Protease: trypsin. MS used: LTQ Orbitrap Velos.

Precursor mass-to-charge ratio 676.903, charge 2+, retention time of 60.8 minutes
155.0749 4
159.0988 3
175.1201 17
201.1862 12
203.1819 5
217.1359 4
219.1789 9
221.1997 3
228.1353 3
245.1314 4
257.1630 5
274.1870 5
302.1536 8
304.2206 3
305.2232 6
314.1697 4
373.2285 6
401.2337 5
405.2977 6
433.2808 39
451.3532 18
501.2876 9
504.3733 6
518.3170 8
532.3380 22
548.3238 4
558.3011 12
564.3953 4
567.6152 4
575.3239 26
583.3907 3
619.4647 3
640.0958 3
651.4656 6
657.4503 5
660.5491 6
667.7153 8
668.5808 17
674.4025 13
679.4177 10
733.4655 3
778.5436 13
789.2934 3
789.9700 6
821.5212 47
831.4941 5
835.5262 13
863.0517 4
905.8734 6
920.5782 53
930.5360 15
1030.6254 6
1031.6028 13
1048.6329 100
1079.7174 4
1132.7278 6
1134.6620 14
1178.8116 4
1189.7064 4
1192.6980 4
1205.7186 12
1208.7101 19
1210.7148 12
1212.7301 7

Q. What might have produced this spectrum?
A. (+304.21)-QVFVGPFVR
Probability correct: 99%
Other possibilities: none

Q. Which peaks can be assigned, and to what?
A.
y8 920.5782
b1 433.2808
y5 575.3239
b2 532.3380
y1 175.1201
y6 674.4025
b5 835.5262
y5-NH3 558.3011
b3 679.4177
y4-NH3 501.2876
y4 518.3170
GPF internal 302.1536
y2-NH3 257.1630
y2 274.1870

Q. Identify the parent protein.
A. Polyadenylate-binding protein (VIT_03s0063g00070, F6HQ88), residues 326 to 334; the same sequence is also encoded elsewhere (other genes: 4).

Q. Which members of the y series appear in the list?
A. y1, y2, y4, y5, y6 and y8.

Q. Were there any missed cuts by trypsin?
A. The peptide contains none.